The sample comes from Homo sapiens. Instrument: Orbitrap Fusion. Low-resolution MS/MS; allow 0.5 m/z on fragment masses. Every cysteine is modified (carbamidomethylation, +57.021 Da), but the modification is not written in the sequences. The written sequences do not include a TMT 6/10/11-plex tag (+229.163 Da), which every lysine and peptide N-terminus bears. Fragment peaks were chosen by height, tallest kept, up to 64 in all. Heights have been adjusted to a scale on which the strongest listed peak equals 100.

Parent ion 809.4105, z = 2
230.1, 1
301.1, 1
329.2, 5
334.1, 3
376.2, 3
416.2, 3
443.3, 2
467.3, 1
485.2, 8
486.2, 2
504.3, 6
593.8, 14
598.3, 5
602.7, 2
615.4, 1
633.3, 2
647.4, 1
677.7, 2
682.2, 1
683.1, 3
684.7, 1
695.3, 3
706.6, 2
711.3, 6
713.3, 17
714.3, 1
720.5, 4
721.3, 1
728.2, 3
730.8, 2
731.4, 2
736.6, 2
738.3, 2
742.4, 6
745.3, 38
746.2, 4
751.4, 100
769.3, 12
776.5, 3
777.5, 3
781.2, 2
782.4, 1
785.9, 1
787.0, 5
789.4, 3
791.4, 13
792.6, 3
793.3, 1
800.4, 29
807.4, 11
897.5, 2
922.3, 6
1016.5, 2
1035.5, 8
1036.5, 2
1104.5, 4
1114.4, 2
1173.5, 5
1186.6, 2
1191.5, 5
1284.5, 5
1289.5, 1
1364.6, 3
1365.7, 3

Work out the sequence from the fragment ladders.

Neutral precursor mass: 1616.806 Da, from m/z 809.4105 at charge 2+.

Take water plus a proton (19.018) as the start and read the y series from the C-terminus:
y1 376.2: +357.2 = K(+229.16)
y2 504.3: +128.1 = Q
y3 633.3: +129.0 = E
y4 720.5: +87.2 = S
y5 807.4: +86.9 = S
y6 922.3: +114.9 = D
y7 1035.5: +113.2 = L/I
Gap from the last y ion to MH+: 582.3 = an unresolved gap

b series, read from the N-terminus, beginning at a proton (1.007):
b1 329.2: +328.2 = V with the terminal +229.16
b2 416.2: +87.0 = S

From b 416.2, y 1035.5 and the neutral mass: 167.1 = an unresolved gap

Sequence with mass gaps: VS<167.1>LDSSEQK. Read L as L or I.

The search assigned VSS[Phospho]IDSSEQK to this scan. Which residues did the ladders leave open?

Gap 167.1 -> S[Phospho] (166.998)
Total: 1616.806 Da calculated, 1616.806 Da from the precursor.

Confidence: 95%
Fragment matches: b1 = 329.2, y1 = 376.2, b2 = 416.2, b3-H3PO4 = 485.2, b3-H3PO4 iso1 = 486.2, y2 = 504.3, b4-H3PO4 = 598.3, y3 = 633.3, b5-H3PO4 = 713.3, b5-H3PO4 iso1 = 714.3, y4 = 720.5, y4 iso1 = 721.3, y5-H2O = 789.4, y5 = 807.4, y6 = 922.3, b8-H3PO4 = 1016.5, y7 = 1035.5, y7 iso1 = 1036.5, y8-H3PO4 = 1104.5, y9-H3PO4 = 1191.5